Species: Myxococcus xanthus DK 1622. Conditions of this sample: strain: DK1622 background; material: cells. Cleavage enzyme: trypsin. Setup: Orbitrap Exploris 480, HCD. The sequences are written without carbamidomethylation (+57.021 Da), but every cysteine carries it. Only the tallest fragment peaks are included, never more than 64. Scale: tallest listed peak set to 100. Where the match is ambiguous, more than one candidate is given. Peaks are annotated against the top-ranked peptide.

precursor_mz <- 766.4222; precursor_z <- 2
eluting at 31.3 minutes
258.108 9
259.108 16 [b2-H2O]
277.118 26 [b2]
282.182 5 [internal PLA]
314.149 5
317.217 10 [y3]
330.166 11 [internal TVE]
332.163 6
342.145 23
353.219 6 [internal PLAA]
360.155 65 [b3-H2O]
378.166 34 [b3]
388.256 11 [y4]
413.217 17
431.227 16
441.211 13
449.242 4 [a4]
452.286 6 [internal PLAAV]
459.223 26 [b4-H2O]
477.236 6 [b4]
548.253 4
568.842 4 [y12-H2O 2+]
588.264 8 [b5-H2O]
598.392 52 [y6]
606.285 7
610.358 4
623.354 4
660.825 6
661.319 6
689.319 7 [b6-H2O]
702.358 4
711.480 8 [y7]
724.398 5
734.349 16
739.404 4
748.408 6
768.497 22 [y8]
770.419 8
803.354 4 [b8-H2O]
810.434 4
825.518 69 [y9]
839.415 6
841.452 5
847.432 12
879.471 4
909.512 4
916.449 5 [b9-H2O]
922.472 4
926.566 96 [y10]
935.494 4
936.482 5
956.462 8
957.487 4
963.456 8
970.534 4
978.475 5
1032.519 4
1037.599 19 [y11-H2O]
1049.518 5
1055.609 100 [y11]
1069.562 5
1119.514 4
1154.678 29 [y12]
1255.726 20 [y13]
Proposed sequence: EFTVETGGLPLAAVK (99%)
Modifications: none
Chemical formula: C70H114N16O22
Mass error: +0.3 ppm
Intensity explained: 72%
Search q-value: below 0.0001
Taxon: Myxococcus xanthus
Measured neutral mass: 1530.830 Da
Further peaks fit a co-eluting peptide: LAGGFQQYAQGQAMLGAAEGMAK [z=3] - b7 702.358, y8 734.349, y9 847.432, y10 978.475, y11 1049.518